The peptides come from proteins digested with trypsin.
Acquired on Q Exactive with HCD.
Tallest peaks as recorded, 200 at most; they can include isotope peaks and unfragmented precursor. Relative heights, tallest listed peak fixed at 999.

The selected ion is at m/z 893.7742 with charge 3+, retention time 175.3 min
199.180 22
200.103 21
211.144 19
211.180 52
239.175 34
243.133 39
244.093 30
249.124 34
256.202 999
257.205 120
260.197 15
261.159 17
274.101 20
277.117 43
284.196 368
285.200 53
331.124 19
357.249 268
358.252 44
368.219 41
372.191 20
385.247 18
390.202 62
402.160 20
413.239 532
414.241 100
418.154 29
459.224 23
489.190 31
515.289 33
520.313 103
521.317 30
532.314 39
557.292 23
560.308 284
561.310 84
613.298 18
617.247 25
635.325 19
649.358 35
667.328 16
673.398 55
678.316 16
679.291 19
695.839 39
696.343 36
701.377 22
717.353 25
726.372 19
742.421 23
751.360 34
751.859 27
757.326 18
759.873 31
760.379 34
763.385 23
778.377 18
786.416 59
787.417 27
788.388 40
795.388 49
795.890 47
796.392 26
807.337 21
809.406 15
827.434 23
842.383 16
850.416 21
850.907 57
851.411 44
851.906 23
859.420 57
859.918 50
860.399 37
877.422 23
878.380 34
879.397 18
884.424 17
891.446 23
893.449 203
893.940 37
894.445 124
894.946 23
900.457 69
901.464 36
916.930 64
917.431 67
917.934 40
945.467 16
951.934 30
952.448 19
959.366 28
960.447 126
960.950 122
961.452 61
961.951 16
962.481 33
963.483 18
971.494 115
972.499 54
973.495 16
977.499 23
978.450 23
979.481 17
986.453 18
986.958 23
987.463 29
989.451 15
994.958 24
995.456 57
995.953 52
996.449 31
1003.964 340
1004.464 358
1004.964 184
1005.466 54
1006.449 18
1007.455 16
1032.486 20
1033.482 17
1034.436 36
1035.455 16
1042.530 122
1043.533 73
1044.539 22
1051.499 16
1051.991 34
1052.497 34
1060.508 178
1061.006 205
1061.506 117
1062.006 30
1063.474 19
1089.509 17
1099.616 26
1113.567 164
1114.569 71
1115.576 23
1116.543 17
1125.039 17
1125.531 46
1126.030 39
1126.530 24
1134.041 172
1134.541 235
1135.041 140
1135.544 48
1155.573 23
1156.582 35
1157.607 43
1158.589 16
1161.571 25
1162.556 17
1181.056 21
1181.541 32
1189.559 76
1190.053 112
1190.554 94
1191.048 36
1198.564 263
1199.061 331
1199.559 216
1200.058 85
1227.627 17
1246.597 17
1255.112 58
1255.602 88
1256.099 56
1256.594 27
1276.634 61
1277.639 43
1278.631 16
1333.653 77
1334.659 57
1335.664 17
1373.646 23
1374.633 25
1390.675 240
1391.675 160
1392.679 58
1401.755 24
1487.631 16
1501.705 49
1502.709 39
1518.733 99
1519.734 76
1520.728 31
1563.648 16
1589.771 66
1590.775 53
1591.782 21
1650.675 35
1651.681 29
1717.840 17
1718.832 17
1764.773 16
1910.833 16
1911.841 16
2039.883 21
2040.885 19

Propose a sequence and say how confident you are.
[+57.0215]-LLEFLSSDQAQGGYAAANHEYPLK [very likely]

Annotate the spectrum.
260.197 y2+ +LK, 357.249 y3+ +P, 520.313 y4+ +Y, 649.358 y5+ +E, 786.416 y6+ +H, 900.457 y7+ +N, 971.494 y8+ +A, 1042.530 y9+ +A, 1113.567 y10+ +A, 557.292 y10++, 1276.634 y11+ +Y, 1333.653 y12+ +G, 667.328 y12++, 1390.675 y13+ +G, 695.839 y13++, 1518.733 y14+ +Q, 759.873 y14++, 1589.771 y15+ +A, 795.388 y15++, 1717.840 y16+ +Q, 859.420 y16++, 916.930 y17++ +D, 960.447 y18++ +S, 1003.964 y19++ +S, 1060.508 y20++ +L, 1134.041 y21++ +F, 1198.564 y22++ +E, 1255.112 y23++ +L, 284.196 b2+ +[+57.0215]-LL, 413.239 b3+ +E, 560.308 b4+ +F, 673.398 b5+ +L, 962.481 b8+ +SSD, 1161.571 b10+ +QA, 1373.646 y13-NH3+, 1501.705 y14-NH3+, 751.360 y14-NH3++, 850.416 y16-H2O++, 850.907 y16-NH3++, 951.934 y18-NH3++, 994.958 y19-H2O++, 995.456 y19-NH3++, 1051.499 y20-H2O++, 1051.991 y20-NH3++, 1125.039 y21-H2O++, 1125.531 y21-NH3++, 1189.559 y22-H2O++, 1246.597 y23-NH3++, 256.202 a2+, 385.247 a3+, 532.314 a4+, 200.103 int(QA), 211.144 int(PL), 243.133 int(LE), 244.093 int(DQ), 249.124 int(EF-CO), 261.159 int(FL), 277.117 int(EF), 331.124 int(SDQ), 372.191 int(LEF-H2O), 390.202 int(LEF), 402.160 int(SDQA), 418.154 int(SSDQ), 257.205 a2+ iso1, 285.200 b2+ iso1, 358.252 y3+ iso1, 414.241 b3+ iso1, 521.317 y4+ iso1, 561.310 b4+ iso1, 696.343 y13++ iso1, 751.859 y14-NH3++ iso1, 760.379 y14++ iso1, 787.417 y6+ iso1, 795.890 y15++ iso1, 796.392 y15++ iso2, 851.411 y16-NH3++ iso1, 851.906 y16-NH3++ iso2, 859.918 y16++ iso1, 901.464 y7+ iso1, 917.431 y17++ iso1, 917.934 y17++ iso2, 960.950 y18++ iso1, 961.452 y18++ iso2, 961.951 y18++ iso3, 963.483 b8+ iso1, 972.499 y8+ iso1, 973.495 y8+ iso2, 995.953 y19-NH3++ iso1, 996.449 y19-NH3++ iso2, 1004.464 y19++ iso1, 1004.964 y19++ iso2, 1005.466 y19++ iso3, 1043.533 y9+ iso1, 1044.539 y9+ iso2, 1052.497 y20-NH3++ iso1, 1061.006 y20++ iso1, 1061.506 y20++ iso2, 1062.006 y20++ iso3, 1114.569 y10+ iso1, 1115.576 y10+ iso2, 1126.030 y21-NH3++ iso1, 1126.530 y21-NH3++ iso2, 1134.541 y21++ iso1, 1135.041 y21++ iso2, 1135.544 y21++ iso3, 1190.053 y22-H2O++ iso1, 1190.554 y22-H2O++ iso2, 1191.048 y22-H2O++ iso3, 1199.061 y22++ iso1, 1199.559 y22++ iso2, 1200.058 y22++ iso3, 1277.639 y11+ iso1, 1278.631 y11+ iso2, 1334.659 y12+ iso1, 1335.664 y12+ iso2, 1391.675 y13+ iso1, 1392.679 y13+ iso2, 1502.709 y14-NH3+ iso1, 1519.734 y14+ iso1, 1520.728 y14+ iso2, 1590.775 y15+ iso1, 1591.782 y15+ iso2, 1718.832 y16+ iso1

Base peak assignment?
That's a2+ at m/z 256.202, in other words the first 2 residues (LL), charge 1+, minus CO.

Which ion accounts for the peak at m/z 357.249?
The m/z 357.249 peak is y3+, meaning the last 3 residues (PLK), charge 1+.